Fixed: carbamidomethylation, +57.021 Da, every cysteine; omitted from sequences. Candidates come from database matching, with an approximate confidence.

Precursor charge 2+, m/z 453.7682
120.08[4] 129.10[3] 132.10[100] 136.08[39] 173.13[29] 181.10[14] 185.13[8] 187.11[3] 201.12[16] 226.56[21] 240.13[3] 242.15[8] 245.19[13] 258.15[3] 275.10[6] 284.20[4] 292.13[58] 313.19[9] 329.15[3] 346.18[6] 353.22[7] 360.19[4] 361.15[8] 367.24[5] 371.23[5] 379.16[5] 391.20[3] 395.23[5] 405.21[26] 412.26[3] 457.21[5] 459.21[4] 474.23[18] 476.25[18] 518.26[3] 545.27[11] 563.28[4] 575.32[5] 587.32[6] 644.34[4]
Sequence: YQLAVSLL
Estimated confidence: firm
Formula: C43H71N9O12; Precursor mass error: -0.4 ppm; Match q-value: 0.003; Species: Fervidobacterium pennivorans; Observed mass: 905.522 Da; Order not fixed by the main ion series: Y1-Q2
Peaks accounted for: 132.10 is y1 | 136.08 is Imm-Y | 173.13 is int SL-CO | 185.13 is int LA | 187.11 is int VS | 201.12 is int SL | 240.13 is int AVS-H2O | 242.15 is int QL | 245.19 is y2 | 258.15 is int AVS | 275.10 is b2-NH3 | 284.20 is int LAV | 292.13 is b2 | 313.19 is int QLA | 371.23 is int LAVS | 405.21 is b3 | 412.26 is int QLAV | 476.25 is b4 | 575.32 is b5 | 644.34 is b6-H2O

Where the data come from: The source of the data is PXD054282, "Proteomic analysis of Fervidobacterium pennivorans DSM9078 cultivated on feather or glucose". The biological material was derived from Fervidobacterium pennivorans DSM 9078. Conditions of this sample: strain: DSM 9078; genome: CP003260. Protease for the digest: trypsin. Instrument used: Orbitrap Exploris 480.